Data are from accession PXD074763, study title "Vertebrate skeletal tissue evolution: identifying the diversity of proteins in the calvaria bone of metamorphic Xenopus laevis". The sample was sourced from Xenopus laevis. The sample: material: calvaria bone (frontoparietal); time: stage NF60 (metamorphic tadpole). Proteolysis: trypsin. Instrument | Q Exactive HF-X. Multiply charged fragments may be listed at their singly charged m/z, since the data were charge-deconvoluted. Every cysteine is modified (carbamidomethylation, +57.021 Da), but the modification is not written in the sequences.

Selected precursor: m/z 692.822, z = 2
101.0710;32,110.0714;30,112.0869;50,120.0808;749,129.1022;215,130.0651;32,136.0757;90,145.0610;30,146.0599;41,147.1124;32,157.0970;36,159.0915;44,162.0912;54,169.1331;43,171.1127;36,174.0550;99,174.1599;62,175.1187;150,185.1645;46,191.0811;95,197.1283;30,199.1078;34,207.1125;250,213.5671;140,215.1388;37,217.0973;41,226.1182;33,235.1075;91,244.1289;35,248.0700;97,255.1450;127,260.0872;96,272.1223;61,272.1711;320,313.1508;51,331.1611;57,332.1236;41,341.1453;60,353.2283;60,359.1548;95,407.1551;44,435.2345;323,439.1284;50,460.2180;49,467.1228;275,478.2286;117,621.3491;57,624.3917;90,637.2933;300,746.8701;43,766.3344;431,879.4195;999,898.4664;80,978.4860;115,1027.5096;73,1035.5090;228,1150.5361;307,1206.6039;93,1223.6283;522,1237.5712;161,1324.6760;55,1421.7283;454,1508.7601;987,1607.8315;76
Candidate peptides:
#1 YQDVLPYDDTR, probability 90%
Mods: none
Monoisotopic mass: 1383.6307 Da
Backbone bonds with an ion: 4 of 10
Neutral mass: 1383.629 Da
Fragment matches: 175.12 y1, 766.33 y6, 978.49 y8, 407.16 b3, 879.42 b7, 101.07 imm(Q), 112.09 imm(R-17), 136.08 imm(Y)